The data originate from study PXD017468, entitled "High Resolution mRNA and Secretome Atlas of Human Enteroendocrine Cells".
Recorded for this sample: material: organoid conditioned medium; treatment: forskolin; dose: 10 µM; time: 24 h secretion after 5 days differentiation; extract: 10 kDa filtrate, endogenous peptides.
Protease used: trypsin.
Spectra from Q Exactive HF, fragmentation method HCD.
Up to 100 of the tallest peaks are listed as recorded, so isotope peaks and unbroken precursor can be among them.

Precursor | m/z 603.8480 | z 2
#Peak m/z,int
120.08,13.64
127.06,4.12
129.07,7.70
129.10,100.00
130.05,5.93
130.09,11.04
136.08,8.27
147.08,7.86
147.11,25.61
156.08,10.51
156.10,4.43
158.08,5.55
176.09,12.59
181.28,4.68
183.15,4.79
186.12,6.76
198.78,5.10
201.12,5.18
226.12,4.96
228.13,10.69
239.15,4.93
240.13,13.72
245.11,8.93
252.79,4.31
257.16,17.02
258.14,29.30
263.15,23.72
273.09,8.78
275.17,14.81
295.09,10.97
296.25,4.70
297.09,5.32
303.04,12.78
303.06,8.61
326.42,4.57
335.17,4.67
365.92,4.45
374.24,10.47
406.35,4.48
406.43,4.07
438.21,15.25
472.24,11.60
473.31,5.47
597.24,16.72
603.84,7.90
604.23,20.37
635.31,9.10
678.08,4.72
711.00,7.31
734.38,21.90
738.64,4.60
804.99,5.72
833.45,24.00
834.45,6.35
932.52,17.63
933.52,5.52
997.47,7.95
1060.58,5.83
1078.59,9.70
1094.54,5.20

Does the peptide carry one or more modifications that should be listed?
The answer is no.

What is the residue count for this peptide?
The peptide has 12 residues.

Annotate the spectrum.
* 147.11 = y1 +K
* 275.17 = y2 +Q
* 374.24 = y3 +V
* 473.31 = y4 +V
* 1078.59 = y11
* 186.12 = b2 +KG
* 257.16 = b3 +A
* 635.31 = b7
* 734.38 = b8 +V
* 833.45 = b9 +V
* 932.52 = b10 +V
* 1060.58 = b11 +Q
* 129.10 = y1-H2O
* 130.09 = y1-NH3
* 258.14 = y2-NH3
* 239.15 = b3-H2O
* 240.13 = b3-NH3
* 603.84 = precursor²⁺
* 120.08 = imm. F
* 834.45 = b9 isotope
* 933.52 = b10 isotope

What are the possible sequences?
KGASGSFVVVQK
Estimated probability: 0.99
Other possibilities: -

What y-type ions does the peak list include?
y1, y2, y3, y4 and y11.

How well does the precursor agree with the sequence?
Calculated m/z 603.8457 implies an error of +3.8 ppm.

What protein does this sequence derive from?
Heterochromatin protein 1-binding protein 3 (HP1BP3, Q5SSJ5), residues 222 to 233.